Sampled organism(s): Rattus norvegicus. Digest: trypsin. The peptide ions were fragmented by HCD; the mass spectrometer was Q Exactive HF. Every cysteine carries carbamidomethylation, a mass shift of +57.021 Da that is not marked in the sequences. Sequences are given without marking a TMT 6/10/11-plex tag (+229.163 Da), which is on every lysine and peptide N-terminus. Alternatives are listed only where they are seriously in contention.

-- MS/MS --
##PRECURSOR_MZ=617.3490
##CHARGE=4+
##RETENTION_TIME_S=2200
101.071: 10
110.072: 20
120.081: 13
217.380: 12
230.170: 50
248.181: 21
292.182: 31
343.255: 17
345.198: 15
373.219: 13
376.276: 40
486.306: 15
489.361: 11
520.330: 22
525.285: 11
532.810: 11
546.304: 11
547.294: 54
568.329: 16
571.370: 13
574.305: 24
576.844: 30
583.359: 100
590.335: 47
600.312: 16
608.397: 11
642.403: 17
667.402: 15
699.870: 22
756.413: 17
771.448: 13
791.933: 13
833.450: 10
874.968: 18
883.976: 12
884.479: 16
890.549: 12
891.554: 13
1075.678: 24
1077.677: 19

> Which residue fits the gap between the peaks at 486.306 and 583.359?
The difference is 97.053, which corresponds to proline (P), residue mass 97.053.

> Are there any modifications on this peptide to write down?
No reportable modification.

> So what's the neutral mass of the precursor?
2465.367 Da, obtained as 4 × (m/z − 1.00728).

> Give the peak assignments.
y3+ (373.219) | y4+ (486.306) | y5+ (583.359) | y5++ (292.182) | b1+ (345.198) | b3+ (571.370) | b4+ (642.403) | b5+ (771.448) | b10++ (699.870) | b11++ (756.413) | b12++ (791.933) | b13-H2O++ (833.450) | b14-H2O++ (883.976) | immonium Q (101.071) | immonium H (110.072) | tag ion (230.170) | b14-H2O++ M+1 (884.479)

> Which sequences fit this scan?
  DLLAEQQPHHLATTVPLTPR (very strong, 99%)

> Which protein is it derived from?
Endonuclease/exonuclease/phosphatase family domain-containing protein 1 (Eepd1, Q5XI74), residues 117 to 136.

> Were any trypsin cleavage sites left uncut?
None present.

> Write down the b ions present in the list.
b1, b3, b4, b5, b10, b11 and b12.